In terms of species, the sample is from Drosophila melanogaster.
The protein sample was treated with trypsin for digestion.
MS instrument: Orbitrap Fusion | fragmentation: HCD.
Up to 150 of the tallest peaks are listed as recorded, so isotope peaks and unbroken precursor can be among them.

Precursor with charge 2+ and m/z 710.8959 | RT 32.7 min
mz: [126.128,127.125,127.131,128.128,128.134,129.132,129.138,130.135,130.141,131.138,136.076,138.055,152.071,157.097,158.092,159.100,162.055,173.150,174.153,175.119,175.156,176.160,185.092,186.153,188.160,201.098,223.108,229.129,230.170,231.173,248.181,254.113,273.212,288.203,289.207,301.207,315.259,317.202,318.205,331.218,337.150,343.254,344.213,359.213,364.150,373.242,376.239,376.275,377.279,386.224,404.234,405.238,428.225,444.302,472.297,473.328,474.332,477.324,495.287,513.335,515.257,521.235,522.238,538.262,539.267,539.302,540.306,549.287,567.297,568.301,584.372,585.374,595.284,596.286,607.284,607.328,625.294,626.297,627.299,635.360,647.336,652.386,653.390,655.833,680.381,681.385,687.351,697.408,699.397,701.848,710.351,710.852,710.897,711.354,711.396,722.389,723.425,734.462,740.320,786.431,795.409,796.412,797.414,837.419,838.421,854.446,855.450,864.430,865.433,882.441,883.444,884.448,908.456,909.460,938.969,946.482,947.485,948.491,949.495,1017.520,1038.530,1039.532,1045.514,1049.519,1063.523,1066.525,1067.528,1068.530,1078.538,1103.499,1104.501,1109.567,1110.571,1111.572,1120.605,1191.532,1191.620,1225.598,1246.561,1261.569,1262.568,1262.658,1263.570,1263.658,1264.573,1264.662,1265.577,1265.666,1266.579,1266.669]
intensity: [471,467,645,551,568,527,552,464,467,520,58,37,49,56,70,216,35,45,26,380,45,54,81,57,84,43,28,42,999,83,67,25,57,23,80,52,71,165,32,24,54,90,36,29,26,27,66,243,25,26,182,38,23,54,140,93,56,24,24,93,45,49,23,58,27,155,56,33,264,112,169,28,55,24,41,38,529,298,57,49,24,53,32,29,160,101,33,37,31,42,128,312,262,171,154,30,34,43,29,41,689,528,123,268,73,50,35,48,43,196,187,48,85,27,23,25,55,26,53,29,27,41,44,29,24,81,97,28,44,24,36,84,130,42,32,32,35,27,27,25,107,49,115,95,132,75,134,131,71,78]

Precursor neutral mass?
1419.777 Da, found by subtracting 1.00728 from the m/z and multiplying the difference by 2.

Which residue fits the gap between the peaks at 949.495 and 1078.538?
The observed gap, 129.043, agrees with the residue mass of glutamate (E), 129.043.

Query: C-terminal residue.
The residue is lysine (K).

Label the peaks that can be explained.
376.275 (y1) | 513.335 (y2) | 584.372 (y3) | 699.397 (y4) | 786.431 (y5) | 949.495 (y6) | 1078.538 (y7) | 343.254 (b1) | 472.297 (b2) | 635.360 (b3) | 722.389 (b4) | 837.419 (b5) | 908.456 (b6) | 1045.514 (b7) | 681.385 (y4-18) | 315.259 (a1) | 444.302 (a2) | 1017.520 (a7) | 710.897 (parent^2+) | 136.076 (imm. Y) | 230.170 (intact tag) | 126.128 (reporter) | 127.125 (reporter) | 127.131 (reporter) | 128.128 (reporter) | 128.134 (reporter) | 129.132 (reporter) | 129.138 (reporter) | 130.135 (reporter) | 130.141 (reporter) | 131.138 (reporter) | 231.173 (intact tag isotope) | 377.279 (y1 isotope) | 585.374 (y3 isotope) | 711.396 (parent^2+ isotope) | 838.421 (b5 isotope) | 909.460 (b6 isotope)

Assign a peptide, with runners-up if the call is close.
[TMT6plex]-LEYSDAHK[TMT6plex], 99%

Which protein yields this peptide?
Probable 26S proteasome non-ATPase regulatory subunit 3 (Rpn3, P25161), residues 261 to 268.